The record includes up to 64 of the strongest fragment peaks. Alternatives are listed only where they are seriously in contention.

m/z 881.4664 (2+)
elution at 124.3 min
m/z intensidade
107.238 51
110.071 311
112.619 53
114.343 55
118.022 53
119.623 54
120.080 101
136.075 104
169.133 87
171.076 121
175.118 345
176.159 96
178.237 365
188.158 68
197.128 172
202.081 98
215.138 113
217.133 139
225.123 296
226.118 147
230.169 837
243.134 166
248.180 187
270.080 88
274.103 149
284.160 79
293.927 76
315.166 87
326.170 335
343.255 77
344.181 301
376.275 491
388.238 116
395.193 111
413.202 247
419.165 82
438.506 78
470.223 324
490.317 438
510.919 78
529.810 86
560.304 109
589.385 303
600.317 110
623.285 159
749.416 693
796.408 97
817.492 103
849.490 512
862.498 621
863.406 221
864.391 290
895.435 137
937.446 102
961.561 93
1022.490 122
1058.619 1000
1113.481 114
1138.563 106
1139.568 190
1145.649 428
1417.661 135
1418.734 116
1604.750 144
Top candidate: [Acetyl]-SITSGESPVLC[Carbamidomethyl]VNK[TMT6plex]
Est. probability: 0.99
Other candidates: none
Mass error: +0.1 ppm | Protein match: Sidoreflexin (WBP1L, A0ABI7XDH8) | Observed mass: 1760.918 Da
Annotated peaks: 169.133 int(PV-CO); 197.128 int(PV); 215.138 a2+; 225.123 b2-H2O+; 230.169 tag ion; 243.134 b2+; 274.103 int(SGE); 284.160 int(SPV); 326.170 b3-H2O+; 344.181 b3+; 376.275 y1+; 413.202 b4-H2O+; 470.223 b5-H2O+; 490.317 y2+; 529.810 y7++; 589.385 y3+; 749.416 y4+; 862.498 y5+; 961.561 y6+; 1058.619 y7+; 1145.649 y8+; 1418.734 y11+

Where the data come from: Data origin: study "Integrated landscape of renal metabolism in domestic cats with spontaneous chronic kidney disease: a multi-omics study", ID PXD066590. The sample analysed here came from Felis catus. Sample details: material: kidney cortex. The digestion used trypsin. What were the spectra measured on? Orbitrap Fusion Lumos.